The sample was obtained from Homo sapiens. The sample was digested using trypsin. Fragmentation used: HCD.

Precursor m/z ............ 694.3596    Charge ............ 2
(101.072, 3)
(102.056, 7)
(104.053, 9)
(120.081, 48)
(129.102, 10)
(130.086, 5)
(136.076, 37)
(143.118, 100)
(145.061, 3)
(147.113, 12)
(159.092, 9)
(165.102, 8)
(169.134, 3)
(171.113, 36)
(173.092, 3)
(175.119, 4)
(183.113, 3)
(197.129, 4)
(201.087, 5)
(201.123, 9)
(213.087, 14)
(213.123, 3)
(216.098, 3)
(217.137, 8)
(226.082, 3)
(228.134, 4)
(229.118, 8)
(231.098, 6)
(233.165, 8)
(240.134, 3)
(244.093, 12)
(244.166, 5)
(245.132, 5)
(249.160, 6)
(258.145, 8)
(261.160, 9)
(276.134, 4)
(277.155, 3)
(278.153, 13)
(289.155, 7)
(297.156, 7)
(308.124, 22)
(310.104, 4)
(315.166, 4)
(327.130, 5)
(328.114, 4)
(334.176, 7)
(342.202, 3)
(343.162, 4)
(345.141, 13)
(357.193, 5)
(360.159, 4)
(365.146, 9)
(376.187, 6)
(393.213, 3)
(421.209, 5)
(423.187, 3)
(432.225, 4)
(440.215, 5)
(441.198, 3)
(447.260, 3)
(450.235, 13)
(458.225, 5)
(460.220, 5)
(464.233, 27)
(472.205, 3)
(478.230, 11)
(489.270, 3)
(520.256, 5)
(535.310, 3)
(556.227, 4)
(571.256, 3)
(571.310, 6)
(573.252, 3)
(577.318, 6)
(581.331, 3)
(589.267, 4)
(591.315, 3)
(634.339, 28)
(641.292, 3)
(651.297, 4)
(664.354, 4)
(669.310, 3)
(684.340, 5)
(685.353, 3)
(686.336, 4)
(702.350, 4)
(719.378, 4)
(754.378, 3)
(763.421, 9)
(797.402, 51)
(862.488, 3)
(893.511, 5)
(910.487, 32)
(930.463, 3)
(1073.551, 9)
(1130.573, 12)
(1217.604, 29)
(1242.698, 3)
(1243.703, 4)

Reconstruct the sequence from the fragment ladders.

The precursor at m/z 694.3596 with charge 2+ has a neutral mass of 1386.705 Da.

Series: y; read from: C-terminus; start: water plus a proton (19.018):
y1 147.113: +128.095 = K
y2 278.153: +131.040 = M
y3 464.233: +186.080 = W
y4 577.318: +113.085 = L/I
y5 634.339: +57.021 = G
y6 797.402: +163.063 = Y
y7 910.487: +113.085 = L/I
y8 1073.551: +163.064 = Y
y9 1130.573: +57.022 = G
y10 1217.604: +87.031 = S
From: last y ion; to: whole peptide (MH+); difference: 170.11 = possibly A + V, or G + L/I

Take a proton (1.007) as the start and read the b series from the N-terminus:
b2 171.113: +170.106 = possibly A + V, or G + L/I
b3 258.145: +87.032 = S
b4 315.166: +57.021 = G
b5 478.230: +163.064 = Y
b6 591.315: +113.085 = L/I
b7 754.378: +163.063 = Y

Reading, N- to C-terminus: [gap 170.106]SGYLYGLWMK (unresolved stretches are given as masses). L = Leu or Ile.

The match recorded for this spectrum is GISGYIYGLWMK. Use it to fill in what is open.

GI accounts for the 170.106 gap (calc. 170.106).
Whole peptide: calculated 1386.701 Da, measured 1386.705.

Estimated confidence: very strong
Explained peaks:
104.053: immonium M
129.102: y1-H2O
130.086: y1-NH3
136.076: immonium Y
143.118: a2
145.061: internal-SG
147.113: y1
159.092: immonium W
171.113: b2
183.113: internal-IS-H2O
201.123: internal-IS
240.134: b3-H2O
249.160: internal-YI-CO
258.145: b3
277.155: internal-YI
278.153: y2
297.156: b4-H2O
308.124: internal-SGY
315.166: b4
334.176: internal-GYI
357.193: internal-GLW
421.209: internal-ISGY
447.260: internal-IYGL
450.235: a5
460.220: b5-H2O
464.233: y3
478.230: b5
520.256: internal-YGLW
577.318: y4
591.315: b6
634.339: y5
685.353: precursor-H2O++
754.378: b7
797.402: y6
910.487: y7
1073.551: y8
1130.573: y9
1217.604: y10
Likely interfering peptide: VADPVVTFC[Carbamidomethyl]ETVVETSSLK (3+), giving y5 535.310, b6 581.331, y6 664.354, y7 763.421, y8 862.488